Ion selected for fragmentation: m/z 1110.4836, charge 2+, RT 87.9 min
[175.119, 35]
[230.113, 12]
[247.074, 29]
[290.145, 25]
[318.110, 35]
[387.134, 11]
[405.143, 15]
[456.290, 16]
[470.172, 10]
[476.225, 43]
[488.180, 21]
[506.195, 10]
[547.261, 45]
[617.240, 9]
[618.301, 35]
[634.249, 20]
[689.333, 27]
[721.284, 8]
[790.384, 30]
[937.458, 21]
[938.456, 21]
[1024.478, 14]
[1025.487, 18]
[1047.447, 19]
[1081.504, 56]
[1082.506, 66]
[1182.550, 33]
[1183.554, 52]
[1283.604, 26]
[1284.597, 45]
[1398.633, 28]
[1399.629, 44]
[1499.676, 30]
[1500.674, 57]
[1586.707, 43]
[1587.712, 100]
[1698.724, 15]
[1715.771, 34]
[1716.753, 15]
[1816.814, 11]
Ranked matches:
  MDASTQSTDTTGSFTAAAWDR, probability 0.99
Mods: none
Elemental formula: C91H138N26O37S
Calculated monoisotopic mass: 2218.9437 Da
Error: +4.0 ppm
Neutral mass: 2218.953 Da
Assigned peaks: 175.119 y1, 230.113 internal TQ, 247.074 b2, 290.145 y2, 318.110 b3, 387.134 b4-18, 405.143 b4, 476.225 y3, 488.180 b5-18, 506.195 b5, 547.261 y4, 618.301 y5, 634.249 b6, 689.333 y6, 721.284 b7, 790.384 y7, 937.458 y8, 938.456 y8 isotope, 1024.478 y9, 1025.487 y9 isotope, 1081.504 y10, 1082.506 y10 isotope, 1182.550 y11, 1283.604 y12, 1398.633 y13, 1399.629 y13 isotope, 1499.676 y14, 1586.707 y15

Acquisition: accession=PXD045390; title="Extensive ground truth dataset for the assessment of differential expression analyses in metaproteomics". Enzymatic digestion was performed using trypsin. For these measurements the instrument was Orbitrap Exploris 480 and fragmentation was done by HCD.